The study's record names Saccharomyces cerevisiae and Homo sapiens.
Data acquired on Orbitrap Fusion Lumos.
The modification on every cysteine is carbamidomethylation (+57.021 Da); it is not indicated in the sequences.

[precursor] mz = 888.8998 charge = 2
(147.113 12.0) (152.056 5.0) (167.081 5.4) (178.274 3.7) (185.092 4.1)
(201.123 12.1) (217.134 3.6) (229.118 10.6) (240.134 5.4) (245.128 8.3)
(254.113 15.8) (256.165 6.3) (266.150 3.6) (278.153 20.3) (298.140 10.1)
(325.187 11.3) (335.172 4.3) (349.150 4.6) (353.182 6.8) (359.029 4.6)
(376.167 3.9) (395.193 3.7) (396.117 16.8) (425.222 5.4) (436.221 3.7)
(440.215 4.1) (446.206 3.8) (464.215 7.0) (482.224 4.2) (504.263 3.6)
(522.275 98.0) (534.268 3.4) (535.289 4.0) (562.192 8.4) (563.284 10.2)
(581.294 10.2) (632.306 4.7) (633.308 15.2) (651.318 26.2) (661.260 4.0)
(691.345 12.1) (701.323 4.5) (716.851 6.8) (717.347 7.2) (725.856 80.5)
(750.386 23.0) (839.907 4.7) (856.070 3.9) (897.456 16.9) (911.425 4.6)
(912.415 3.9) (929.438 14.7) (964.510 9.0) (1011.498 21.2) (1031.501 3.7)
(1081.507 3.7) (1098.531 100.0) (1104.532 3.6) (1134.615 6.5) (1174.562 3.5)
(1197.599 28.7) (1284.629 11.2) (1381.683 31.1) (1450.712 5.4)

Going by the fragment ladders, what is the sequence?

The precursor is at m/z 888.8998, its charge is 2+, and its neutral mass is 1775.785 Da.

y series from the C-terminal end, starting value H2O + H+ (19.018):
y1 147.113: +128.095 = K
y2 278.153: +131.040 = M
y3 425.222: +147.069 = F
y4 522.275: +97.053 = P
y5 651.318: +129.043 = E
y6 750.386: +99.068 = V
y7 897.456: +147.070 = F
y8 1011.498: +114.042 = N
y9 1098.531: +87.033 = S
y10 1197.599: +99.068 = V
y11 1284.629: +87.030 = S
y12 1381.683: +97.054 = P
Delta (MH+ - last y): 395.11 = a gap, left open

b series, read from the N-terminus, starting from a proton (1.007):
b2 229.118: +228.111 = a gap (could be D + L/I, or E + V, or M + P, in either order)
b3 396.117: +166.999 = S(+79.97)

Reading, N- to C-terminus: [228.111]S[+79.9663]PSVSNFVEPFMK (unresolved stretches are given as masses).

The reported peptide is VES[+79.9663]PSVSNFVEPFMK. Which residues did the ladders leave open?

- VE: calculated 228.111, observed 228.111
Total: 1775.784 Da calculated, 1775.785 Da from the precursor.

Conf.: secure, 99%
Assignments: y1+ 147.113, y2+ 278.153, y3+ 425.222, y4+ 522.275, y5+ 651.318, y6+ 750.386, y7+ 897.456, y8+ 1011.498, y9+ 1098.531, y10+ 1197.599, y11+ 1284.629, y12+ 1381.683, y12++ 691.345, b2+ 229.118, b3+ 396.117, y4-H2O+ 504.263, y5-H2O+ 633.308, y9-NH3+ 1081.507, y13-H3PO4+ 1450.712, y13-H3PO4++ 725.856, b3-H3PO4+ 298.140, b4-H3PO4+ 395.193, b5-H3PO4+ 482.224, b5-H2O+ 562.192, b6-H3PO4+ 581.294, b6-H2O+ 661.260, b9-H3PO4+ 929.438, a2+ 201.123, precursor-H3PO4++ 839.907, int. PS-H2O 167.081, int. PS 185.092, int. PF-CO 217.134, int. PF 245.128, int. SNF 349.150, int. PFM 376.167, int. PSVSNF 632.306